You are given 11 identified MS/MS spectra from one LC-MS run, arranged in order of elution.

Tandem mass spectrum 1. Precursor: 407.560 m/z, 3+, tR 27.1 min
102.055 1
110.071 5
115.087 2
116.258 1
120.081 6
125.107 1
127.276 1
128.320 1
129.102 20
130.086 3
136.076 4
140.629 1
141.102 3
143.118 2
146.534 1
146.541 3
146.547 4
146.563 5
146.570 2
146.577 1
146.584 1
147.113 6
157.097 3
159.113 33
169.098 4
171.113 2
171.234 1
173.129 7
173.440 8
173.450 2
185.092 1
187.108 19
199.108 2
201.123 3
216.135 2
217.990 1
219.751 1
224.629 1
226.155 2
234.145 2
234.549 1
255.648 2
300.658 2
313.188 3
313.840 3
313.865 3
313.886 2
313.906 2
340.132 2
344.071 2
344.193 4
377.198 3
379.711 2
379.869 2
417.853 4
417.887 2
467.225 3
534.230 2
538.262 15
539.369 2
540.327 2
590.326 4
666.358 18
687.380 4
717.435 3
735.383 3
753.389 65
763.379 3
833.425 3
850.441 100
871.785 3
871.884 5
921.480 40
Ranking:
#1 LSVAPSKAREY	99%
Fragment annotation: y7 = 850.441; y6 = 753.389; y8 = 921.480; internal SV-CO = 159.113; internal SV = 187.108; y5 = 666.358; y4 = 538.262; a2 = 173.129; Y immonium = 136.076; internal AP = 169.098; y6-H2O = 735.383; internal PSK = 313.188; y6++ = 377.198; y3 = 467.225; b2 = 201.123; internal PS-CO = 157.097; internal AP-CO = 141.102; internal VA = 171.113; internal PSKAR = 540.327; internal SK = 216.135; internal VA-CO = 143.118; internal PS = 185.092; E immonium = 102.055

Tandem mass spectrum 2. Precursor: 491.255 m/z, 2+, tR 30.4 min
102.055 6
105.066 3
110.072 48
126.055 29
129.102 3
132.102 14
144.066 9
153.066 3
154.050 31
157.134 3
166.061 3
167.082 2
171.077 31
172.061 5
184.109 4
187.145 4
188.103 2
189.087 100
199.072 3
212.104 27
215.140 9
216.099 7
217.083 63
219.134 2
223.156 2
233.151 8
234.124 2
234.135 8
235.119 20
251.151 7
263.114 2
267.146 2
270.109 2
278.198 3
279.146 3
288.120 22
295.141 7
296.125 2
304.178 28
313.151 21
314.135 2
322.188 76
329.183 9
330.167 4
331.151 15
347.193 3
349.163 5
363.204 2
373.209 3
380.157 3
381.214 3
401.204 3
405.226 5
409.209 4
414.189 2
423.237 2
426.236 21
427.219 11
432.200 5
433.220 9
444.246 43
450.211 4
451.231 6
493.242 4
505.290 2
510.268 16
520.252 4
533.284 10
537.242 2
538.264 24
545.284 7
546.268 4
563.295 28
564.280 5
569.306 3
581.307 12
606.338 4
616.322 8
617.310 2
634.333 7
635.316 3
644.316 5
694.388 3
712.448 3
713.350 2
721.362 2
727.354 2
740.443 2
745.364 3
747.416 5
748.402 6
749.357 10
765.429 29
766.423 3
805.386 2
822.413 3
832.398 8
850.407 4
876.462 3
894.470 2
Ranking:
#1 SEAIHPNTI	99%
Fragment annotation: a2 = 189.087; internal AIH = 322.188; b2 = 217.083; H immonium = 110.072; y4 = 444.246; y7 = 765.429; y5-H2O = 563.295; internal PN = 212.104; b5 = 538.264; b3 = 288.120; y4-H2O = 426.236; internal PNT = 313.151; internal HP = 235.119; a5 = 510.268; y1 = 132.102; y5 = 581.307; y4-NH3 = 427.219; b7 = 749.357; y2-H2O = 215.140; y3-H2O = 329.183; y2 = 233.151; b8-H2O = 832.398; internal IH = 251.151; internal NT = 216.099; internal PNT-H2O = 295.141; E immonium = 102.055; internal EAIH = 451.231; y7-NH3 = 748.402; y7-H2O = 747.416; internal HPN = 349.163; y5-NH3 = 564.280; b5-H2O = 520.252; y3-NH3 = 330.167; b8 = 850.407; internal HPNT = 450.211; internal PN-CO = 184.109; a8 = 822.413; y3 = 347.193; b2-H2O = 199.072; b4 = 401.204; a4 = 373.209; y8-H2O = 876.462; y6 = 694.388; b6 = 635.316; internal IH-CO = 223.156; b3-H2O = 270.109; y8 = 894.470; a7 = 721.362; internal NT-CO = 188.103; b6-H2O = 617.310

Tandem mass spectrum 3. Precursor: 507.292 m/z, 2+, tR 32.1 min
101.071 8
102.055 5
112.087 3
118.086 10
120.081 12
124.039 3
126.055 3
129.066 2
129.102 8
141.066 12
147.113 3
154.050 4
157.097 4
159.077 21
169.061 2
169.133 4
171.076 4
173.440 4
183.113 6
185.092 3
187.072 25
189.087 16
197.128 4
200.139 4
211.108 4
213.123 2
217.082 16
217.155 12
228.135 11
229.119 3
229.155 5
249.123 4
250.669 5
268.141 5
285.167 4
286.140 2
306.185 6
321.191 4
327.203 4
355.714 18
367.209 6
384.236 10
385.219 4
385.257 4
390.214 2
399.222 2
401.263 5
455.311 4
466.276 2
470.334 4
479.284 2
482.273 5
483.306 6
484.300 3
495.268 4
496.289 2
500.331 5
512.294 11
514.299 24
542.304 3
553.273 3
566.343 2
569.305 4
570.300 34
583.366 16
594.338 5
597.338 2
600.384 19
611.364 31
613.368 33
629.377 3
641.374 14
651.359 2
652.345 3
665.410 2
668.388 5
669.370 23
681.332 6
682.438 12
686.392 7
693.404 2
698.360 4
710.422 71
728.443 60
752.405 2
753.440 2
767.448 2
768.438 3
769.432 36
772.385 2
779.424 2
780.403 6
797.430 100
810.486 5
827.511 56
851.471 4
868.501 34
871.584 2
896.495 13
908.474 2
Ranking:
#1 GEVQRVQVV	99%
Fragment annotation: b7 = 797.430; y6 = 728.443; y7 = 827.511; a7 = 769.432; a8 = 868.501; b5 = 570.300; b2 = 187.072; b6 = 669.370; a2 = 159.077; y5 = 600.384; a6 = 641.374; b8 = 896.495; y2 = 217.155; internal QRVQ = 512.294; internal VQ = 228.135; y1 = 118.086; internal VQR = 384.236; Q immonium = 101.071; internal VQRV = 483.306; b7-NH3 = 780.403; E immonium = 102.055; y7-NH3 = 810.486; y3-H2O = 327.203; internal VQ-CO = 200.139; internal QR = 285.167; internal EV-H2O = 211.108; b5-NH3 = 553.273; b6-NH3 = 652.345; a5 = 542.304; R-NH3 immonium = 112.087; internal EV = 229.119; b3 = 286.140; b2-H2O = 169.061; b7-H2O = 779.424; b6-H2O = 651.359; b7-H2O++ = 390.214

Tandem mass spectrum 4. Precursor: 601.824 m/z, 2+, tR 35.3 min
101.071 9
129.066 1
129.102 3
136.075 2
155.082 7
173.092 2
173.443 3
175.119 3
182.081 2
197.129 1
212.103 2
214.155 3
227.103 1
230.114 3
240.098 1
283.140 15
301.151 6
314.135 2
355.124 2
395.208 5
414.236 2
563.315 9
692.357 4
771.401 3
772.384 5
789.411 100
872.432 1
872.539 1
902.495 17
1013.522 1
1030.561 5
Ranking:
#1 ATQLPESTSLR	99%
Fragment annotation: y7 = 789.411; y8 = 902.495; b3-H2O = 283.140; Q immonium = 101.071; y5 = 563.315; b2-H2O = 155.082; b3 = 301.151; y7++ = 395.208; y7-NH3 = 772.384; y9 = 1030.561; y6 = 692.357; y7-H2O = 771.401; internal TQ = 230.114; y1 = 175.119; internal TQ-H2O = 212.103; b4 = 414.236; internal PES = 314.135; b2 = 173.092; internal PE = 227.103; y9-NH3 = 1013.522

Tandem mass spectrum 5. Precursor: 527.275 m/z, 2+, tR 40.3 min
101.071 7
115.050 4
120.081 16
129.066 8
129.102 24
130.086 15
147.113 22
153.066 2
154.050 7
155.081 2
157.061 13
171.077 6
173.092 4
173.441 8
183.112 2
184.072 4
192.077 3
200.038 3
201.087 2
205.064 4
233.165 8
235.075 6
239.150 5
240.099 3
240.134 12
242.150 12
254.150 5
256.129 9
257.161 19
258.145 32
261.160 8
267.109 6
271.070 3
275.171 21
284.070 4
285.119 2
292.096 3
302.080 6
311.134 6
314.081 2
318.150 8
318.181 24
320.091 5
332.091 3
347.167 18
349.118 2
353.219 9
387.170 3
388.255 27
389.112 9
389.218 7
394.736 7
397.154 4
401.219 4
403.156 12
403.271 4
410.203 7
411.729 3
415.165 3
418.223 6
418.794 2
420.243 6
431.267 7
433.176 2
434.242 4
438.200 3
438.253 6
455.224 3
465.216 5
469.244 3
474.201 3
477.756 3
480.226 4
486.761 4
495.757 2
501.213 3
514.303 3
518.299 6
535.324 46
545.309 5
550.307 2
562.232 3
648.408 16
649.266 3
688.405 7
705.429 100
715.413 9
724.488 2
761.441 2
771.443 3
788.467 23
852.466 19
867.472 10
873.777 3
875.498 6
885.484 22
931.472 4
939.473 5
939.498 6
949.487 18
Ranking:
#1 NSM(+15.99)GLFLQK	99%
Fragment annotation: y6 = 705.429; y4 = 535.324; y2-NH3 = 258.145; y3 = 388.255; internal GLF = 318.181; y1-H2O = 129.102; y7-CH4SO = 788.467; y1 = 147.113; y2 = 275.171; y2-H2O = 257.161; y7 = 852.466; y5 = 648.408; F immonium = 120.081; y1-NH3 = 130.086; internal LQ = 242.150; b4-NH3 = 389.112; y6++ = 353.219; internal LF = 261.160; internal M(+15.99)GL = 318.150; internal LF-CO = 233.165; Q immonium = 101.071; internal GLFL = 431.267; y6-NH3 = 688.405; internal FLQ = 389.218; y7-NH3++ = 418.223; y8-CH4SO = 875.498; internal SM(+15.99) = 235.075; y4-NH3 = 518.299; y8 = 939.498; internal M(+15.99)GLF = 465.216; b2-H2O = 184.072; internal M(+15.99)G = 205.064; b6-NH3 = 649.266; b3-NH3 = 332.091; internal SM(+15.99)G = 292.096; b5-H2O = 501.213; b5-CH4SO = 455.224; b3-CH4SO = 285.119; b3 = 349.118

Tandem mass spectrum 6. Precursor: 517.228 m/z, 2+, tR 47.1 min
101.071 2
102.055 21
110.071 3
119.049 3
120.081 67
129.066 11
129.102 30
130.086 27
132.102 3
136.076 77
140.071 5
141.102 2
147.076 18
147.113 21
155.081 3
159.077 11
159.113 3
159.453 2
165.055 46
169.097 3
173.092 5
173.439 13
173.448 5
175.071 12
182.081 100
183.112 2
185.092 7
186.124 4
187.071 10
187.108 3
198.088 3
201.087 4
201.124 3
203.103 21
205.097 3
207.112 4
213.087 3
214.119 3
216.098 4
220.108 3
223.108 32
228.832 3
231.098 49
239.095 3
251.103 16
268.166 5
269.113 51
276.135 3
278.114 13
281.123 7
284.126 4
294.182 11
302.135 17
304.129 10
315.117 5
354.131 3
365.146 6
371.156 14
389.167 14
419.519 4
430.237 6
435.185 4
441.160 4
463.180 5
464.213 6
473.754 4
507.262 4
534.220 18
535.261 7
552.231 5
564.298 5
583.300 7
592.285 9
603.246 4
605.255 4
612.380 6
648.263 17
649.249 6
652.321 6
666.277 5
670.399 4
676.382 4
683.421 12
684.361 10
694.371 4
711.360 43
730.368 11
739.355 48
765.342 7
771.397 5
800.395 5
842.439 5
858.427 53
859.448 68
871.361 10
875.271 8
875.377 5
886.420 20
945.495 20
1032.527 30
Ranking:
#1 TEASYNVSY	99%
Fragment annotation: y1 = 182.081; Y immonium = 136.076; y2 = 269.113; b2 = 231.098; a2 = 203.103; E immonium = 102.055; b5-H2O = 534.220; b3 = 302.135; b6-H2O = 648.263; y2-H2O = 251.103; b4 = 389.167; b4-H2O = 371.156; b7 = 765.342; internal SYN = 365.146; y4-H2O = 464.213; b6-NH3 = 649.249; b5 = 552.231; b6 = 666.277; b3-H2O = 284.126; b2-H2O = 213.087

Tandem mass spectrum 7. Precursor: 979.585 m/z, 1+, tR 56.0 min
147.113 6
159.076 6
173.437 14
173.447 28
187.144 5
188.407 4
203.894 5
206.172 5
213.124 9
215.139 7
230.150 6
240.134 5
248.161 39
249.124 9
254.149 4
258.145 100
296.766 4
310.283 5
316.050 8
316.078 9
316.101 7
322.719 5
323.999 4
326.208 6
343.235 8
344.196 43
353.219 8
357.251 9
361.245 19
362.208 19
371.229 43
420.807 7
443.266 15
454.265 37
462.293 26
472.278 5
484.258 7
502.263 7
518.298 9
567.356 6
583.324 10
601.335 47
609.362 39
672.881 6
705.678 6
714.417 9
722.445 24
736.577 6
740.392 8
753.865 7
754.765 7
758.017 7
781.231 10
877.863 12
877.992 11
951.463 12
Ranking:
#1 SAVLFTITK	99%
Fragment annotation: b3 = 258.145; b6-H2O = 601.335; internal LFT-H2O = 344.196; b4 = 371.229; y2 = 248.161; y5 = 609.362; y4 = 462.293; y6 = 722.445; y3 = 361.245; internal LFT = 362.208; b5 = 518.298; b7-H2O = 714.417; internal FT = 249.124; b4-H2O = 353.219; y3-H2O = 343.235; internal TI = 215.139; b2 = 159.076; a3 = 230.150; y1 = 147.113; internal TI-CO = 187.144

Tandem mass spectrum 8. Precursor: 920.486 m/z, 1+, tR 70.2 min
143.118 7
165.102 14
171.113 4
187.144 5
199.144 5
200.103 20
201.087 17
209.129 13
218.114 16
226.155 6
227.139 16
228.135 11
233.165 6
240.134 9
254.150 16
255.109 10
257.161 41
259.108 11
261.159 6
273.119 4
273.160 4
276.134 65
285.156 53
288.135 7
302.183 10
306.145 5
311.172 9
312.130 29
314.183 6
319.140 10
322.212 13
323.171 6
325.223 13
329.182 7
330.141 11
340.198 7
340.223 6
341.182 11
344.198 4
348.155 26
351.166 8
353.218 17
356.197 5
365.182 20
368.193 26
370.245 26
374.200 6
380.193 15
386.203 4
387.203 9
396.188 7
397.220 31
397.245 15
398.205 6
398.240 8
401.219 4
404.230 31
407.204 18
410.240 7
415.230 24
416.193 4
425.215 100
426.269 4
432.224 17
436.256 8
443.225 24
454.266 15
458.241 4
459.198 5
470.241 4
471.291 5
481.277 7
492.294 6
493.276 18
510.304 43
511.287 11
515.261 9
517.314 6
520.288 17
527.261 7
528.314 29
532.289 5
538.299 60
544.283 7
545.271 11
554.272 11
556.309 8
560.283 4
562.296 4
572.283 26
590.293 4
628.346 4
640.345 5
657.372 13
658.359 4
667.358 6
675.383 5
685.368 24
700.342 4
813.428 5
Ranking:
#1 GTIGGGIFQA	99%
Fragment annotation: b6-H2O = 425.215; b7-H2O = 538.299; internal IGGG = 285.156; a7 = 528.314; b5-H2O = 368.193; b6 = 443.225; a6 = 415.230; b8-H2O = 685.368; y2-H2O = 200.103; y3 = 365.182; y2 = 218.114; internal IGG = 228.135; b7 = 556.309; b4 = 329.182; b9-H2O = 813.428; b5 = 386.203

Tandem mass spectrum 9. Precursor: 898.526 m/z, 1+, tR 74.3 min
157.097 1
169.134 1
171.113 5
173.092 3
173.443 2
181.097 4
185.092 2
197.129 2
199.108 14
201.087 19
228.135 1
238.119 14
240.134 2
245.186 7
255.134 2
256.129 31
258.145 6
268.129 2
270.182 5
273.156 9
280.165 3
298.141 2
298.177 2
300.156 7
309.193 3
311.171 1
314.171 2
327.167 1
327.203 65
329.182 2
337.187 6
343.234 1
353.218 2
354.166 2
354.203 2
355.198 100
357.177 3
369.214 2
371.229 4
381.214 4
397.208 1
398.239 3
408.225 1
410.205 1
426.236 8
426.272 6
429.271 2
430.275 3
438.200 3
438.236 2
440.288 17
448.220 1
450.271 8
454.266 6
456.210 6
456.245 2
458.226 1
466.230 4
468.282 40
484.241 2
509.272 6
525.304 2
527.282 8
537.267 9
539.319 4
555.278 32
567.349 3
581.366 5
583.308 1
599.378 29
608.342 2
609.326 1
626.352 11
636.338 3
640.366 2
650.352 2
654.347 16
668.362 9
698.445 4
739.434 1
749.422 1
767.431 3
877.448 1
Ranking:
#1 AEVPTGVII	99%
Fragment annotation: internal VPTG = 355.198; internal PTGVI = 468.282; b6 = 555.278; internal PTG = 256.129; y6 = 599.378; b2 = 201.087; b7 = 654.347; internal PTG-H2O = 238.119; a7 = 626.352; b6-H2O = 537.267; a6 = 527.282; b3 = 300.156; y2 = 245.186; internal TGV = 258.145; internal GVI = 270.182; y6-H2O = 581.366; y7 = 698.445; internal TGVI = 371.229; b7-H2O = 636.338; a2 = 173.092; b8 = 767.431; internal VPT-H2O = 280.165; internal TGV-H2O = 240.134; internal VPT = 298.177; a4 = 369.214; a8 = 739.434; b8-H2O = 749.422; b4 = 397.208

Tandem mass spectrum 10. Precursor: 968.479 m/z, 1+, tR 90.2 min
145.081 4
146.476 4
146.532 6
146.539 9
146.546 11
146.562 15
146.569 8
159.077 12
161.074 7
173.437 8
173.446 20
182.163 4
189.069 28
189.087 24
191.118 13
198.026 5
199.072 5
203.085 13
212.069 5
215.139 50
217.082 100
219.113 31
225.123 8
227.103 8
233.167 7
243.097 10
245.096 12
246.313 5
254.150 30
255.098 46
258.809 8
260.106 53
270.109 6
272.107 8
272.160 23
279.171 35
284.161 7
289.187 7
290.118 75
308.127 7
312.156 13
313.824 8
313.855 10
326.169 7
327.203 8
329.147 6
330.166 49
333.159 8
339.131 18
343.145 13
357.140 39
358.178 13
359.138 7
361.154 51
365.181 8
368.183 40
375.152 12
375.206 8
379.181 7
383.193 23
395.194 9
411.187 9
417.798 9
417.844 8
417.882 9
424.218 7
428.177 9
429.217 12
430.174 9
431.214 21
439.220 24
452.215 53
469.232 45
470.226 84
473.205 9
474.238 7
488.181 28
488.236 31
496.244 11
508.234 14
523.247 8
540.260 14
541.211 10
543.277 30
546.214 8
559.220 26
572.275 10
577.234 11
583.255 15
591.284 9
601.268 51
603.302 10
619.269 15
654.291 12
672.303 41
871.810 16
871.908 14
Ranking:
#1 SELTGMAFI	99%
Fragment annotation: b2 = 217.082; b5-H2O = 470.226; internal TGM = 290.118; internal GMA = 260.106; b6-H2O = 601.268; internal TGMA = 361.154; b3 = 330.166; b7-H2O = 672.303; y2 = 279.171; b5 = 488.236; internal LTG-H2O = 254.150; a2 = 189.087; internal LTG = 272.160; b4 = 431.214; internal TGM-H2O = 272.107

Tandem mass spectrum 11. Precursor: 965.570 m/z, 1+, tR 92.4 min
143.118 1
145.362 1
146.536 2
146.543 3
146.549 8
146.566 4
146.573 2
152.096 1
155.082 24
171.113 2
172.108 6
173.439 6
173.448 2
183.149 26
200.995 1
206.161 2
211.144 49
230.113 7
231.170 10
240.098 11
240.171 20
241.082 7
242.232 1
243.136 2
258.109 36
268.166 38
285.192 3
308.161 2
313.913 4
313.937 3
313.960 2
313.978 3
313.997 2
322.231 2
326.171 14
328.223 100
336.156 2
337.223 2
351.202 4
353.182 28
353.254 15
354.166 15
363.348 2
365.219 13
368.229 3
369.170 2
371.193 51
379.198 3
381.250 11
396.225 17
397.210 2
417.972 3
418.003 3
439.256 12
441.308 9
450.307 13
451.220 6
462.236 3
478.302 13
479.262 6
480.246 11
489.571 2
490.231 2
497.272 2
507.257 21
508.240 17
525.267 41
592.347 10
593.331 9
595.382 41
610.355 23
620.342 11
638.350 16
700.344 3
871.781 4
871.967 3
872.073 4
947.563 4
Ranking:
#1 QELPGLPLV	99%
Fragment annotation: y3 = 328.223; b3 = 371.193; internal LP = 211.144; y6 = 595.382; b5 = 525.267; internal LPG = 268.166; b2 = 258.109; internal LP-CO = 183.149; internal PG = 155.082; a6 = 610.355; b5-H2O = 507.257; b5-NH3 = 508.240; b6 = 638.350; internal PGLP = 365.219; internal PGLPL = 478.302; internal LPGL = 381.250; b6-H2O = 620.342; y2 = 231.170; y4 = 441.308; a2 = 230.113; b4-NH3 = 451.220; precursor-H2O = 947.563; a5 = 497.272; internal GL = 171.113; internal ELPG = 397.210; internal EL = 243.136; internal GL-CO = 143.118

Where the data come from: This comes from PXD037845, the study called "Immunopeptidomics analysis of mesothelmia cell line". This sample is of Homo sapiens origin. There was no protease digestion in this experiment. Note that the instrument was Orbitrap Fusion.